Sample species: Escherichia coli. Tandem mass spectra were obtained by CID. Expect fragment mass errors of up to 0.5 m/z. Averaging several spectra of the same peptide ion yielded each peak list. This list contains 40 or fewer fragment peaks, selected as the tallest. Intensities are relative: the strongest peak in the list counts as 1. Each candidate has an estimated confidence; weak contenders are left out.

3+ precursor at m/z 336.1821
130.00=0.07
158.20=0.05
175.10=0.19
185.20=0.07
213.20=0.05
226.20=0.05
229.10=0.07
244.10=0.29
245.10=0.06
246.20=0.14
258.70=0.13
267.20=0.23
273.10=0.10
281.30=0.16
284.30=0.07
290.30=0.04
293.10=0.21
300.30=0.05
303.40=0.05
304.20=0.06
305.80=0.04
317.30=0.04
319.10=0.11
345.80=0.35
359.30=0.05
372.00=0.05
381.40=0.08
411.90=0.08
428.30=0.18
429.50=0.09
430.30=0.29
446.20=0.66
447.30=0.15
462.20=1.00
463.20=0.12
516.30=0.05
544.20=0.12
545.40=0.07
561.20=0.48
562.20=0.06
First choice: IAYNVEAAR
Estimated probability: 0.99
Modifications: none | Theoretical neutral mass: 1005.5243 Da | Matched intensity: 58% | Protein match: DNA-directed RNA polymerase subunit alpha (rpoA, P0A7Z4) | Location: 183-191 | Species: Escherichia coli | Residues the ladder does not order: I1-A2, Y3-N4
Fragment annotation:
- 175.10: y1
- 185.20: b2
- 229.10: y2-NH3
- 246.20: y2
- 273.10: y5++
- 281.30: b5++
- 317.30: y3
- 345.80: b6++
- 381.40: b7++
- 411.90: y7++
- 446.20: y4
- 462.20: b4
- 463.20: b4 iso1
- 561.20: b5
- 562.20: b5 iso1